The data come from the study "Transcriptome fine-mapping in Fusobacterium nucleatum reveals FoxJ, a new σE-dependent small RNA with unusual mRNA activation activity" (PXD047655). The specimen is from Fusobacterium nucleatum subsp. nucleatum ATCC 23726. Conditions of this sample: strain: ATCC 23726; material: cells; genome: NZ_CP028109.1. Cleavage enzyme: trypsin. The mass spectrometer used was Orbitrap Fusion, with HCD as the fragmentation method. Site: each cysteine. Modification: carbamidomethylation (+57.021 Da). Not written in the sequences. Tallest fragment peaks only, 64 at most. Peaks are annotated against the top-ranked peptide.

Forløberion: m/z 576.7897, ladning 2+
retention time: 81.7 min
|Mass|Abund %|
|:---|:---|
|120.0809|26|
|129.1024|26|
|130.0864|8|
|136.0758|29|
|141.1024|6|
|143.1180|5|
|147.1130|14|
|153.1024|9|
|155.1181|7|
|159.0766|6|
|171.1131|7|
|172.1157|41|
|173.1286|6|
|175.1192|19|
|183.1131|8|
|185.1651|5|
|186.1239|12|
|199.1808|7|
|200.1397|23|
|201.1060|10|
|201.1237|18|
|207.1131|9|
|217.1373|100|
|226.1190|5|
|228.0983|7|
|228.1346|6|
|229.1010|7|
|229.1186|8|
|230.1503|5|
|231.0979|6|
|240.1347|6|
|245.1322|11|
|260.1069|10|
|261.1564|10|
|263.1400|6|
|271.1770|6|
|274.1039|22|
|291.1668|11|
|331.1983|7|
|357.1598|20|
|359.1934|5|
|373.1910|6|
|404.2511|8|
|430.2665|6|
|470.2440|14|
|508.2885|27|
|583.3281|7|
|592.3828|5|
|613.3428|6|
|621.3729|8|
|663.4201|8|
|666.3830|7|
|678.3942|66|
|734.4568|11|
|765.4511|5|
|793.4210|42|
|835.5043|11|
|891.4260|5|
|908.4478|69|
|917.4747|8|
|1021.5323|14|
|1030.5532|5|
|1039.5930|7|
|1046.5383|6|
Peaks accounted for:
| m/z | ion |
|---|---|
| 136.0758 | imm. Y |
| 143.1180 | internal GI-CO |
| 171.1131 | internal GI |
| 175.1192 | y_1 |
| 201.1237 | internal LD-CO |
| 217.1373 | a_2 |
| 228.1346 | internal GIG |
| 229.1186 | internal LD |
| 245.1322 | b_2 |
| 271.1770 | y_2-NH3 |
| 508.2885 | y_4 |
| 621.3729 | y_5 |
| 678.3942 | y_6 |
| 793.4210 | y_7 |
| 891.4260 | y_8-NH3 |
| 908.4478 | y_8 |
| 1021.5323 | y_9 |
Possible sequences:
1. MLDDGIGYLR (confidence 0.99)
Modified residues: none; Formula: C50H81N13O16S; Precursor error: +0.3 ppm; Matched intensity: 48%; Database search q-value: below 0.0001; Protein's organism: Fusobacterium nucleatum
Apparently also in the isolation window: IPMQLIIGKNEVENK [z=3] - y_1 147.1130, y_2 261.1564, b_4 470.2440, b_5 583.3281, y_8 917.4747, y_9 1030.5532